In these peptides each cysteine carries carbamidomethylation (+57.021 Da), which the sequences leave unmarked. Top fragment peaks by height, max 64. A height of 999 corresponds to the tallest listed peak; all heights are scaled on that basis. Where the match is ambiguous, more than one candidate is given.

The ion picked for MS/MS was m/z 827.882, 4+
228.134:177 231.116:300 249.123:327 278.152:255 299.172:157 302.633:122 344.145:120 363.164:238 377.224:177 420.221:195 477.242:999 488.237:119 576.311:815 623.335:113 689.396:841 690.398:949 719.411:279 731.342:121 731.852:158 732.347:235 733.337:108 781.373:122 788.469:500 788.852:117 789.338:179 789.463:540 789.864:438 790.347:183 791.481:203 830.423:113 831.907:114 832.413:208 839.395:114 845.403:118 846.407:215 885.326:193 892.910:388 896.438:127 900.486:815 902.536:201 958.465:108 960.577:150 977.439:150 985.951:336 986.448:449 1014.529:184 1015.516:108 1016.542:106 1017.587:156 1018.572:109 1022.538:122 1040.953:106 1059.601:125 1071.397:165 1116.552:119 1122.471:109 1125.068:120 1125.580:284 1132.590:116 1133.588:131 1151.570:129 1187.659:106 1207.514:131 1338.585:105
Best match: TFNMKPGSTCTIWGSDSDATHNPPETVVMK
P(correct): 90%
Formula: C141H218N38O48S3; Monoisotopic mass: 3307.4948 Da; Bonds covered: 8 of 29; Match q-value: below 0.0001; Protein's organism: Echinococcus multilocularis
Peak assignments:
- 278.152: y2
- 377.224: y3
- 900.486: y8
- 1014.529: y9
- 892.910: y17(2+)
- 985.951: y18(2+)
- 249.123: b2
- 363.164: b3
- 1133.588: y10-H2O
- 977.439: y18-NH3(2+)
- 231.116: b2-H2O
- 845.403: b8-H2O
- 1207.514: b11-H2O
- 986.448: y18(2+)+i

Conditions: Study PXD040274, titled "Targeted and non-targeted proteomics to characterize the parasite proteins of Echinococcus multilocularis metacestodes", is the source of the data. Sample: Echinococcus multilocularis. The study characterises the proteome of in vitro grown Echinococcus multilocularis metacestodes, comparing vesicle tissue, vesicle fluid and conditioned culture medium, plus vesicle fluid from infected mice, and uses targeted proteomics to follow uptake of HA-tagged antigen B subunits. The protease here was trypsin. Which fragmentation method? HCD.